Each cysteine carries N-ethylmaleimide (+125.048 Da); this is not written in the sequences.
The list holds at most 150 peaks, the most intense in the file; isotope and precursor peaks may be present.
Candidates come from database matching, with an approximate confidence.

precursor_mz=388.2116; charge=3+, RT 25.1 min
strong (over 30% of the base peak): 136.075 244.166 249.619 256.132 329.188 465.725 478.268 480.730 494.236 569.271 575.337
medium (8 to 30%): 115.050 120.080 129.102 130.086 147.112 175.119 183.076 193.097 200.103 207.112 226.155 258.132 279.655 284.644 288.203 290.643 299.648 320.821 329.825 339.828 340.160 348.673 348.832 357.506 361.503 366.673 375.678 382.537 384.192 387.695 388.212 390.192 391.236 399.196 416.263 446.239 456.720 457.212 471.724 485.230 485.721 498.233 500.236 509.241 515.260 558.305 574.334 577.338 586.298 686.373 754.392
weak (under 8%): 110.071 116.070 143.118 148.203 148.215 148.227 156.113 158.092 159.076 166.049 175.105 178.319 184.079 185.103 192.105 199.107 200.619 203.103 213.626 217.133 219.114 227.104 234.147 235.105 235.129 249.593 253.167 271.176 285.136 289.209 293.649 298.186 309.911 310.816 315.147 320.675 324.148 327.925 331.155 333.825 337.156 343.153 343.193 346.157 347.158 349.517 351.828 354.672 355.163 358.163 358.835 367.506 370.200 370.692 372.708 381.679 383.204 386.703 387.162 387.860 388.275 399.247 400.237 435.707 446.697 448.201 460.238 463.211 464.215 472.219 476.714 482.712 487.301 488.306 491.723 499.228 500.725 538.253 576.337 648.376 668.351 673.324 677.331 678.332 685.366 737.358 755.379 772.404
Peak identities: 147.112 [y1], 244.166 [y2], 391.236 [y3], 478.268 [y4], 577.338 [y5], 648.376 [y6], 200.619 [b3++], 515.260 [b4], 258.132 [b4++], 586.298 [b5], 293.649 [b5++], 685.366 [b6], 772.404 [b7], 460.238 [b8++], 129.102 [y1-H2O], 130.086 [y1-NH3], 226.155 [y2-H2O], 383.204 [b3-NH3], 192.105 [b3-NH3++], 498.233 [b4-NH3], 249.619 [b4-NH3++], 569.271 [b5-NH3], 284.644 [b5-H2O++], 285.136 [b5-NH3++], 754.392 [b7-H2O], 755.379 [b7-NH3], 558.305 [a5], 382.537 [parent-NH3+++], 388.212 [parent+++], 387.162 [int. RDD], 120.080 [F immonium]
Candidate sequences:
1. KRDDAVSFPK (99%)
Mods: none; Elemental formula: C51H83N15O16; Theoretical neutral mass: 1161.6142 Da; Error: -1.1 ppm; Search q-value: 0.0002; Precursor neutral mass: 1161.613 Da

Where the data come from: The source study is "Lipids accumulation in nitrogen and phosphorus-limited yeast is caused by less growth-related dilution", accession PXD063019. Species in the dataset: Yarrowia lipolytica and Rhodotorula toruloides. Conditions of this sample: strain: IFO0880; material: cells; method: label-free data-dependent acquisition, Orbitrap Fusion Lumos. Cleavage enzyme: trypsin. The fragments were produced by HCD.